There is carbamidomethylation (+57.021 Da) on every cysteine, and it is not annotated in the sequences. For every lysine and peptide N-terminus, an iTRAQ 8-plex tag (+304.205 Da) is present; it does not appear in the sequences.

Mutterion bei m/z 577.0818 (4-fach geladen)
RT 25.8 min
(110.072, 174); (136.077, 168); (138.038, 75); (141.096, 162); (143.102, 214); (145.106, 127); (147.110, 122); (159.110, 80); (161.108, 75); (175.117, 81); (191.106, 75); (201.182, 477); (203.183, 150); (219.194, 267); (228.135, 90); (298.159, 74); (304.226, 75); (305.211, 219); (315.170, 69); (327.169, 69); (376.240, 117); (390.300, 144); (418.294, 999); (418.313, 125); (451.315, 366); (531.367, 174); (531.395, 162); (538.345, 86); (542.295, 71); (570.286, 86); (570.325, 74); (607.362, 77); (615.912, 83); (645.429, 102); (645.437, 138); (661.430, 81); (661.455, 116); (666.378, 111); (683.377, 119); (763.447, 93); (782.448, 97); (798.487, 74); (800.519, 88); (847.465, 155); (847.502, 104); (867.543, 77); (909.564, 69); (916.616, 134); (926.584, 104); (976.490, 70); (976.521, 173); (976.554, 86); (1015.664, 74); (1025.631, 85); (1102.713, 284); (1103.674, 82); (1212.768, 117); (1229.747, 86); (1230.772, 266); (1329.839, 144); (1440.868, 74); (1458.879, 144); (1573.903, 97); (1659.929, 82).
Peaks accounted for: y1 +K = 451.315, y3 +PI = 661.455, y5 +VR = 916.616, y7 +SV = 1102.713, y8 +Q = 1230.772, y9 +V = 1329.839, y10 +E = 1458.879, y11 +D = 1573.903, b1 +I = 418.294, b2 +I = 531.367, b5 +NSD = 847.465, b6 +E = 976.521, y4-NH3 = 800.519, y8-H2O = 1212.768, y10-H2O = 1440.868, a1 = 390.300, tag ion = 305.211
Best hit: IINSDEVQSVVRPIK
Confidence: 0.99
Chemical formula: C88[13C]14H177N27[15N]2O30
Precursor mass error: -28.0 ppm
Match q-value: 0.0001
Residues the ladder does not order: N3-S4, S9-V10, V11-R12, P13-I14

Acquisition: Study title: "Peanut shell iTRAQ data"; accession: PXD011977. Origin (species): Arachis hypogaea. Conditions of this sample: run type: fraction series; material: shell; extract: high-pH reversed-phase peptide fraction; itraq channels: mixed treatment conditions. The peptides result from digestion with trypsin. The data come from TripleTOF 5600.